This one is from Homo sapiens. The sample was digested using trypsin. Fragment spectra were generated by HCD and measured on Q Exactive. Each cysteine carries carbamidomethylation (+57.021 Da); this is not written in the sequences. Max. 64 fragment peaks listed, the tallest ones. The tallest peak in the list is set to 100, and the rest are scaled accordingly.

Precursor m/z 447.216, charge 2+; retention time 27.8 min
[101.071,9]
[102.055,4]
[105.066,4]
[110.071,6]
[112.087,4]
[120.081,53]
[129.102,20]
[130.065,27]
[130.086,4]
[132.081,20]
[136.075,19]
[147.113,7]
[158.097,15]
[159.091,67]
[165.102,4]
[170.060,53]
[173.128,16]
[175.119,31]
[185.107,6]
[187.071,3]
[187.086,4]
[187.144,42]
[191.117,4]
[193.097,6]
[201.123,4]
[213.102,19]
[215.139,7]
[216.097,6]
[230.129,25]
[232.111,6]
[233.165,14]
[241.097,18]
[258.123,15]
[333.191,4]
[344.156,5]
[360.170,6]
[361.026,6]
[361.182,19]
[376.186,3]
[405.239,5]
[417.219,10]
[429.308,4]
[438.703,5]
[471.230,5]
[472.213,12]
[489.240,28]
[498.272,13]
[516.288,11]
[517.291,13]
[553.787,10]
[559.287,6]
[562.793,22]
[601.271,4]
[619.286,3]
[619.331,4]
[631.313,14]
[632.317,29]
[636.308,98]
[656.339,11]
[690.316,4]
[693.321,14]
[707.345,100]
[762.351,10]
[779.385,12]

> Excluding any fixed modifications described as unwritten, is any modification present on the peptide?
No reportable modification.

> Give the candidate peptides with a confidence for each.
WAFQGER
Probability: 99%

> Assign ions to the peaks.
101.071	imm(Q)
102.055	imm(E)
112.087	imm(R-NH3)
120.081	imm(F)
159.091	imm(W)
175.119	y1
187.071	internal GE
230.129	a2
258.123	b2
344.156	y3-NH3
361.182	y3
438.703	parent-NH3²⁺
471.230	y4-H2O
472.213	y4-NH3
489.240	y4
619.286	y5-NH3
636.308	y5
690.316	y6-NH3
707.345	y6